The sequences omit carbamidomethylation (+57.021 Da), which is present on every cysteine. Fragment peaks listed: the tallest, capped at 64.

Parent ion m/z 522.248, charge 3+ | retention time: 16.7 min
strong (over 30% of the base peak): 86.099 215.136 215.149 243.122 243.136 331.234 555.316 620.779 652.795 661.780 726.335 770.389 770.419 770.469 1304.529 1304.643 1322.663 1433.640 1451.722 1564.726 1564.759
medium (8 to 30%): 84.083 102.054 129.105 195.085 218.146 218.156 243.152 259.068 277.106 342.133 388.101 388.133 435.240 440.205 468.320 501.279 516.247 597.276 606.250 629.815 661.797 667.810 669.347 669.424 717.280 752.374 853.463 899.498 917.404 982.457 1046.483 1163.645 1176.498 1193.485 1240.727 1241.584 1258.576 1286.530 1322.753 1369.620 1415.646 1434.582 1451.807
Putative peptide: IEEM(ox)EM(ox)TNSHLAK (99%)
Theoretical neutral mass: 1563.6909 Da
Intensity explained: 43%
Residues the ladder does not order: E5-M6, S9-H10, A12-K13
Ions assigned: [(86.099, "a1"), (215.136, "a2"), (243.136, "b2"), (726.335, "y12++"), (1304.529, "y11-H2O"), (770.419, "y7"), (331.234, "y3"), (1433.640, "y12-H2O"), (555.316, "y5"), (652.795, "y11-H2O++"), (661.797, "y11++"), (1258.576, "y11-CH4SO"), (669.347, "y6"), (129.105, "y1-H2O"), (717.280, "y12-H2O++"), (516.247, "p-H2O+++"), (218.146, "y2"), (597.276, "y10++"), (102.054, "E immonium"), (853.463, "y8-CH4SO"), (1193.485, "y10"), (1046.483, "y9"), (1176.498, "y10-NH3"), (1434.582, "y12-NH3"), (84.083, "K-NH3 immonium")]

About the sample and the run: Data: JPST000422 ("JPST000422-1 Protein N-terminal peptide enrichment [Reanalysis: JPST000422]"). The sample: run type: fraction series; organism: Homo sapiens; strain: HEK293T; material: cells; extract: TrypN digest, SCX salt gradient fractionation; fraction: SCX fraction 29. Enzyme used for proteolysis: trypsin. For these measurements the instrument was Orbitrap Fusion Lumos.